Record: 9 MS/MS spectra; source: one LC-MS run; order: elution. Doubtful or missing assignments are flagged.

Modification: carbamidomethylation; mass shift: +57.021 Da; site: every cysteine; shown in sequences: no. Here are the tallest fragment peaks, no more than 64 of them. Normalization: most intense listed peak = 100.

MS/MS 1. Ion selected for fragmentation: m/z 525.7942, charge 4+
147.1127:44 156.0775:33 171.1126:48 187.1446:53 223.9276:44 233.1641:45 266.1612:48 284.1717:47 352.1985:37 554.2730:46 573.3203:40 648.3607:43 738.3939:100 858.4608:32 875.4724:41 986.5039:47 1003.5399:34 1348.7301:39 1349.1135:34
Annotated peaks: y1 +K 147.1127 | y2 +H 284.1717 | y5 +NHL 648.3607 | y8 +QNI 1003.5399 | y14 2+ 858.4608 | b2 +VA 171.1126 | y2-H2O 266.1612 | int(TIH) 352.1985
Proposed peptides:
* VATIHMAIFIQNINHLHK (highly likely)
Bonds covered: 6 of 17; Protein match: GTP pyrophosphokinase (relA, O54408); Position in protein: 698-715

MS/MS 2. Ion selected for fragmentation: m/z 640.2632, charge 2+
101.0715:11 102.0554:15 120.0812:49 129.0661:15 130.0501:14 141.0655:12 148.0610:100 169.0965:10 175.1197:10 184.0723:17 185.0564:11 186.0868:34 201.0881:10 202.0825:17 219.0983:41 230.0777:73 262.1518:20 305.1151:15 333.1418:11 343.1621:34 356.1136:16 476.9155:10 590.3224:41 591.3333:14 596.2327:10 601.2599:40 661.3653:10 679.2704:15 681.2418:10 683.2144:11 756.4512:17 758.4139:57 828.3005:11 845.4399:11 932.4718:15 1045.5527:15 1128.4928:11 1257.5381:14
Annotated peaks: nothing assigned
Proposed peptides: no confident match

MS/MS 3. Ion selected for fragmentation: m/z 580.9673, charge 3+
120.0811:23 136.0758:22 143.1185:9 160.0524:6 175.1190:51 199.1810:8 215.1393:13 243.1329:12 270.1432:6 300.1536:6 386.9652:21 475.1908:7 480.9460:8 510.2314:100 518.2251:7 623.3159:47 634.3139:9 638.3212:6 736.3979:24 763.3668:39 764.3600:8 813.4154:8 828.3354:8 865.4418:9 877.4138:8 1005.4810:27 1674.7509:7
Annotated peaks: y1 +R 175.1190 | y4 +GYD 510.2314 | y5 +L 623.3159 | y6 +I 736.3979 | y7 +E 865.4418 | b5 634.3139 | b6 +E 763.3668 | b8 +IE 1005.4810 | b4-NH3 518.2251 | int(EI-CO) 215.1393 | int(EI) 243.1329 | Imm-Y 136.0758
Proposed peptides:
* KEYNVEIEILGYDR (almost certain)
Bonds covered: 7 of 13; Protein match: GTP pyrophosphokinase (relA, O54408); Position in protein: 655-668

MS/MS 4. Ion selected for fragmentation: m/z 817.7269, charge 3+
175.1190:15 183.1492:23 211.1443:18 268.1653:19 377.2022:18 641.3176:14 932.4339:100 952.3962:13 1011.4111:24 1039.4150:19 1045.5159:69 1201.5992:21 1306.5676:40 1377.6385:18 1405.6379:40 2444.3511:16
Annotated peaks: nothing assigned
Proposed peptides: not identified

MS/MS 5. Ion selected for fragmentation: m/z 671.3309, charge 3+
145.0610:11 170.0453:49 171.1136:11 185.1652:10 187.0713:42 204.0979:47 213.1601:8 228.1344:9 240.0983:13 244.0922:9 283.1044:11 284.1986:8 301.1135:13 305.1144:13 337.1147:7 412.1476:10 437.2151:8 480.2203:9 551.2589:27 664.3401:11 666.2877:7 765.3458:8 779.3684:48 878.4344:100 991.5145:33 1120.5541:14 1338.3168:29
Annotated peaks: nothing assigned
Proposed peptides: unknown

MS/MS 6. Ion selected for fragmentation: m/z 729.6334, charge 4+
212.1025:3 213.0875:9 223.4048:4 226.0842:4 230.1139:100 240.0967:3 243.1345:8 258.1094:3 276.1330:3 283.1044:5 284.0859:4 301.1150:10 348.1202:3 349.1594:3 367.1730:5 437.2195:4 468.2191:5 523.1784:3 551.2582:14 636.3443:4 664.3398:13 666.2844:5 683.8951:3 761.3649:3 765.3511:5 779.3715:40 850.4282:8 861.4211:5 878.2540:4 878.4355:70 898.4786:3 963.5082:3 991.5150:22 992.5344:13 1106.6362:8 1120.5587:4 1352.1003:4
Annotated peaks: nothing assigned
Proposed peptides: not identified

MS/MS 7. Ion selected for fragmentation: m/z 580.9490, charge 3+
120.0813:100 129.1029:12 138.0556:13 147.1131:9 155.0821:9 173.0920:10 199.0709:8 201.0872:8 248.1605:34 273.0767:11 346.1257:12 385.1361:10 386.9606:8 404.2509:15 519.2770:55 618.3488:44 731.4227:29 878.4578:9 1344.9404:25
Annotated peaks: y1 +K 147.1131 | y2 +T 248.1605 | y4 +GV 404.2509 | y5 +D 519.2770 | y6 +V 618.3488 | y8 +M[Oxidation]L 878.4578 | b2 +EA 201.0872 | y1-H2O 129.1029 | a2 173.0920 | int(SEE) 346.1257 | Imm-F 120.0813
Proposed peptides:
* EAFSEEVAM[Oxidation]LVDGVTK (almost certain)
Bonds covered: 7 of 15; Protein match: GTP pyrophosphokinase (relA, O54408); Position in protein: 92-107

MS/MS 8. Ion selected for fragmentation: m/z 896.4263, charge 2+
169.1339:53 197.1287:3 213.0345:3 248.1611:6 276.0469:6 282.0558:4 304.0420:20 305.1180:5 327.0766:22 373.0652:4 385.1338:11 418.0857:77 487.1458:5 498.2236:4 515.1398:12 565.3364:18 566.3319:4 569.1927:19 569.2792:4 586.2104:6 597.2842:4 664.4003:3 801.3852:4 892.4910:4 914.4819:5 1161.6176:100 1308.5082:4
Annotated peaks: y2 +TK 248.1611 | y5 +GFI 565.3364 | y6 +V 664.4003 | y11 1161.6176 | b3-NH3 418.0857 | b4-NH3 515.1398 | int(PV-CO) 169.1339 | int(PV) 197.1287 | int(PGDD) 385.1338 | int(PGDDIV) 597.2842
Proposed peptides:
* CCNPVPGDDIVGFITK (highly likely)
Bonds covered: 4 of 15; Protein match: GTP pyrophosphokinase (relA, O54408); Position in protein: 602-617

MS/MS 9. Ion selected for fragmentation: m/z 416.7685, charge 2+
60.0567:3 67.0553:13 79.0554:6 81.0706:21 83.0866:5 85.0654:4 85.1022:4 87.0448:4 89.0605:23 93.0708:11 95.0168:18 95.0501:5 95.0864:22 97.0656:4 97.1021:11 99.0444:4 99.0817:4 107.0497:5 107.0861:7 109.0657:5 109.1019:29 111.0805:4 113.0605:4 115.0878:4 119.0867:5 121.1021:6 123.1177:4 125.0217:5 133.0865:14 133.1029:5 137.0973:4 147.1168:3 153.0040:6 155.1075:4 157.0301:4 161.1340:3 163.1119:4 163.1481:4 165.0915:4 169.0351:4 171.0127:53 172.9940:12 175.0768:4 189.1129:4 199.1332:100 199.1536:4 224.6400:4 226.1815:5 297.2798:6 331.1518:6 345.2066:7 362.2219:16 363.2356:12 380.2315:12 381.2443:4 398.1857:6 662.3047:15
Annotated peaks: nothing assigned
Proposed peptides: unknown

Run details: Peptides were produced with trypsin as the protease. For these spectra the fragmentation method was HCD.